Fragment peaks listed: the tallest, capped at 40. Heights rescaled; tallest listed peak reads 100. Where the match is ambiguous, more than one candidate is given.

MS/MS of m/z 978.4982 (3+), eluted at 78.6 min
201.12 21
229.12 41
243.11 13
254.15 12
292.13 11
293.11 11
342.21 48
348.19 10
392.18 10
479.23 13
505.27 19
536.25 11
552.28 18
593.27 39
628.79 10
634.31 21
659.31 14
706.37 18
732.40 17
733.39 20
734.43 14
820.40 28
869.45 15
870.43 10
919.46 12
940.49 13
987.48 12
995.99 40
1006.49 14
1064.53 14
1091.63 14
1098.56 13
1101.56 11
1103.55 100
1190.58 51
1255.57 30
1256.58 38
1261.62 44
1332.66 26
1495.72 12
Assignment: DLLYQVPLPGVAGNYAASPSVNIGGMSNK with an M+1 precursor
Est. probability: 75%
Alternative assignments: DLLYQ[Deamidated]VPLPGVAGNYAASPSVNIGGMSNK 10%
A deamidated peptide is hard to tell from a heavier isotope of the unmodified one.
Neutral mass: 2932.473 Da (M+1 peak)
Fragment ions (best match):
y11: 1103.55
y12: 1190.58
b3: 342.21
y13: 1261.62
b2: 229.12
y21(2+): 995.99
y6: 593.27
y8: 820.40
y14: 1332.66
a2: 201.12
b4: 505.27
y11(2+): 552.28
b6: 732.40
y10: 1006.49
y4: 479.23
int(AGN): 243.11
y9: 919.46
int(PGV): 254.15
y21-NH3(2+): 987.48
y15: 1495.72
y5: 536.25
int(YQ): 292.13
y3: 348.19

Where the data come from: The sample under study is from Maribacter sp. MAR_2009_72. Experimental condition: strain: MAR_2009_72 (DSM 29384); material: cells; medium: HaHa_100V with 0.3 g/L casamino acids; treatment: galactose; dose: 2 g/L; time: harvest at OD600 0.25. Cleavage enzyme: trypsin. Instrument: Q Exactive HF, HCD.